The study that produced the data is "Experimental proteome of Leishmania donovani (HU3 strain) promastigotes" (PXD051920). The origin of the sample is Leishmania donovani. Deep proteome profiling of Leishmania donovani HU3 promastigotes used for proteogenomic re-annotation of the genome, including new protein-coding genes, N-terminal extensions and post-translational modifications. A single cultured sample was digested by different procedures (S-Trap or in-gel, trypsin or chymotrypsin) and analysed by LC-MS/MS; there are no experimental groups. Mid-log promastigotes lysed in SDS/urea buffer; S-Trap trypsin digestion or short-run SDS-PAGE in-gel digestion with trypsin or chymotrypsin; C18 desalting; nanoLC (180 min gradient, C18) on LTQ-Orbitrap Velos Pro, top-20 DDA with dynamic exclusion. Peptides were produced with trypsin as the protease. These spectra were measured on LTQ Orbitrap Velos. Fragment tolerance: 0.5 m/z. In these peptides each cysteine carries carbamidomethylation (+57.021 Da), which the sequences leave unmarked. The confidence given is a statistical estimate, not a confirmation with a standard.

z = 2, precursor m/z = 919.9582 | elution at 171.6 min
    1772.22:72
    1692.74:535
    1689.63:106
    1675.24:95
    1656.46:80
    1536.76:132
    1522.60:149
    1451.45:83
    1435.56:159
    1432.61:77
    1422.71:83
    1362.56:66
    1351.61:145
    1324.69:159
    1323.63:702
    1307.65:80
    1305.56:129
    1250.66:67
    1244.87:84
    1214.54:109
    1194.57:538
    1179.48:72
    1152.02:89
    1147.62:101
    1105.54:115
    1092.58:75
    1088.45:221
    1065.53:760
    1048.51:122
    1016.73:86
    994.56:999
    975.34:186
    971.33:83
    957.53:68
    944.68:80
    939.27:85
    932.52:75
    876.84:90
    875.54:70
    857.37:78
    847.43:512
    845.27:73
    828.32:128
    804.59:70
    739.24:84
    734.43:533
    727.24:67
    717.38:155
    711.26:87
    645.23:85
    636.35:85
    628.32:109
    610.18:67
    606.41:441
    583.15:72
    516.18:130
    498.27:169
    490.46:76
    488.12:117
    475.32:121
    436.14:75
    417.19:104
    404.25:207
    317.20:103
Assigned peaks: y3 = 317.20, y4 = 404.25, y5 = 475.32, y6 = 606.41, y7 = 734.43, y8 = 847.43, y9 = 994.56, y10 = 1065.53, y11 = 1194.57, y12 = 1323.63, y13 = 1422.71, y14 = 1536.76, b4 = 417.19, b5 = 516.18, b6 = 645.23, b8 = 845.27, b10 = 1105.54, b13 = 1435.56, b14 = 1522.60, b16 = 1692.74, y7-NH3 = 717.38, y10-NH3 = 1048.51, y12-H2O = 1305.56, b6-NH3 = 628.32, b8-NH3 = 828.32, b9-NH3 = 975.34, b10-NH3 = 1088.45, a5 = 488.12, b5-H2O or y9^2 = 498.27, y12 13C = 1324.69
Ranked matches:
* NSTNVEEAFIQMASGIK | 0.99
Modifications: none
Formula: C78H127N21O28S
Precursor mass error: +7.5 ppm
Intensity explained: 74%
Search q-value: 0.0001
Precursor neutral mass: 1837.902 Da
Residues whose order the peaks leave open: N1-T3, G15-I16